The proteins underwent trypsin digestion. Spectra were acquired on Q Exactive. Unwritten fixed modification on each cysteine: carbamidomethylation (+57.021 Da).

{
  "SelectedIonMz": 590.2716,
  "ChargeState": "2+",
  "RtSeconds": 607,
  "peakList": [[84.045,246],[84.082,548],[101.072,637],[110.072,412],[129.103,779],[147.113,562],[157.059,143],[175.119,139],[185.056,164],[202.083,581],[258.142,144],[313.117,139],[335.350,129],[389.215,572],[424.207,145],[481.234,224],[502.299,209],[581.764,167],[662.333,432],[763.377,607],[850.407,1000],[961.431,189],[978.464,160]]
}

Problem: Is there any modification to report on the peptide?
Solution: Modifications to report: none.

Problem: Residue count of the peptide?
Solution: Its length is 10 residues.

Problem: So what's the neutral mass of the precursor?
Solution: With 1.00728 as the proton mass, (m/z − 1.00728) × 2 = 1178.529 Da.

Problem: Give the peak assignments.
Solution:
147.11,y1 +K
389.22,y3 +NQ
502.30,y4 +I
662.33,y5 +C
763.38,y6 +T
850.41,y7 +S
978.46,y8 +Q
202.08,b2 +SN
129.10,y1-H2O
258.14,y2-NH3
185.06,b2-NH3
313.12,b3-NH3
581.76,precursor-NH3++
84.05,imm. Q-NH3
84.08,imm. K-NH3
101.07,imm. Q

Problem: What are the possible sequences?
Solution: {"SNQSTCINQK": "99%"}

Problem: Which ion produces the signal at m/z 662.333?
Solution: At m/z 662.333: y5, corresponding to the last 5 residues (CINQK), charge 1+.

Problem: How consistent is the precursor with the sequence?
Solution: The calculated m/z is 590.2748, so the error is -5.4 ppm.

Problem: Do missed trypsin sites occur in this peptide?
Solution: No, none.

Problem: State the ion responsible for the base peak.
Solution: m/z 850.407 is identified as y7, representing the last 7 residues (STCINQK), charge 1+.